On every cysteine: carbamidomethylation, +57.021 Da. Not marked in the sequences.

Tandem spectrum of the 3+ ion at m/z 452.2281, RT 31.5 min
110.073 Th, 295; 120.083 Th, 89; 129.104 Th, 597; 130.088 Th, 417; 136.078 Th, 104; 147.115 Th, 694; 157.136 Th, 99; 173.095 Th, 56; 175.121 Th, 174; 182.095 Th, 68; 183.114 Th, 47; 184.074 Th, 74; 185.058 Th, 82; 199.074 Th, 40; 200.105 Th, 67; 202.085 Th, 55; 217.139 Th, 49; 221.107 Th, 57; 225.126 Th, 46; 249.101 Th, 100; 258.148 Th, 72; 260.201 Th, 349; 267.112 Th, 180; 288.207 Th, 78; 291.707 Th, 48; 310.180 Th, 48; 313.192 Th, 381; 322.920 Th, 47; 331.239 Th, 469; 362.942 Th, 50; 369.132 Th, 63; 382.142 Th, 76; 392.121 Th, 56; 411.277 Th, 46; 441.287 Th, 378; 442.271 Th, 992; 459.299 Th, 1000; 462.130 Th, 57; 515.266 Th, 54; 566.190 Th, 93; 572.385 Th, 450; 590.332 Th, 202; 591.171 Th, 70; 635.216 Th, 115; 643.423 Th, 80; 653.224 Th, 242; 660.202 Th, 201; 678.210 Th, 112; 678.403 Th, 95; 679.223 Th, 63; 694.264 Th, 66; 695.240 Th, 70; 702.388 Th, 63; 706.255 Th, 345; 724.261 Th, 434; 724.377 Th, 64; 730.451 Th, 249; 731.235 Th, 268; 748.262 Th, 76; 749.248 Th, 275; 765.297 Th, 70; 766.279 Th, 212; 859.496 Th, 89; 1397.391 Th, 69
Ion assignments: y1 +K (147.115), y2 +L (260.201), y3 +A (331.239), y4 +Q (459.299), y5 +I (572.385), y6 +A (643.423), y7 +S (730.451), y8 +E (859.496), y1-H2O (129.104), y1-NH3 (130.088), y4-H2O (441.287), y4-NH3 (442.271), b6-NH3 (695.240), b7-H2O (765.297), b7-NH3 (766.279), a2 (202.085), internal QA (200.105), internal EH-H2O (249.101), internal EH (267.112), internal AIQ (313.192), internal DEH (382.142), immonium H (110.073)
ID: NDEHESAIQALK, confident
PTMs: none
Formula: C56H91N17O22
Precursor mass error: +7.4 ppm
Explained intensity: 62%
Protein: Protein FAM184A (FAM184A, Q8NB25)
Species: Homo sapiens
Precursor neutral mass: 1353.662 Da

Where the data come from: The sample is from Homo sapiens. Digestion enzyme: trypsin. Dissociation method: HCD.